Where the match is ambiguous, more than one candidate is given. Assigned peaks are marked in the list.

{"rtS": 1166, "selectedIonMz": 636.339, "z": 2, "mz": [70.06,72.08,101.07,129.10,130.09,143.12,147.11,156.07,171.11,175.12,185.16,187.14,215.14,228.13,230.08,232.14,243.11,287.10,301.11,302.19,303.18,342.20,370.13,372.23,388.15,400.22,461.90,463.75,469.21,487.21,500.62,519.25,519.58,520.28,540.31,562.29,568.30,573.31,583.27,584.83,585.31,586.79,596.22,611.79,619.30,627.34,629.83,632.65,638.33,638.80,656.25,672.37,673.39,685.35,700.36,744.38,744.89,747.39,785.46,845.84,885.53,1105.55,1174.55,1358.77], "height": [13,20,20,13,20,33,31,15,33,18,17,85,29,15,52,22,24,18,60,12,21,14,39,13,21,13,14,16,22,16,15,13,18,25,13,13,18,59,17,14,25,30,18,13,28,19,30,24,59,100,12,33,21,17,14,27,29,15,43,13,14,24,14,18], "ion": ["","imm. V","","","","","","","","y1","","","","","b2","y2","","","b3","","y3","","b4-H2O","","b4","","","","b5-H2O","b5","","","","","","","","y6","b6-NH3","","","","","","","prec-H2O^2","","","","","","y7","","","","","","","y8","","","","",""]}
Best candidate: DNASVIVGNVAGR
Assignment confidence: 99%
Other candidates: nothing close
Elemental formula: C52H90N18O19
Calculated monoisotopic mass: 1270.6630 Da
Intensity explained: 29%
Bond coverage: 9 of 12
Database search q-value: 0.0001
Protein: Phosphoribosylformylglycinamidine synthase (purL, A0A7L9GGB0)
Organism: Pseudomonas taiwanensis

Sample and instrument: The origin of the sample is Pseudomonas taiwanensis. enzyme=trypsin. The measurements were made on 6550 iFunnel Q-TOF LC/MS.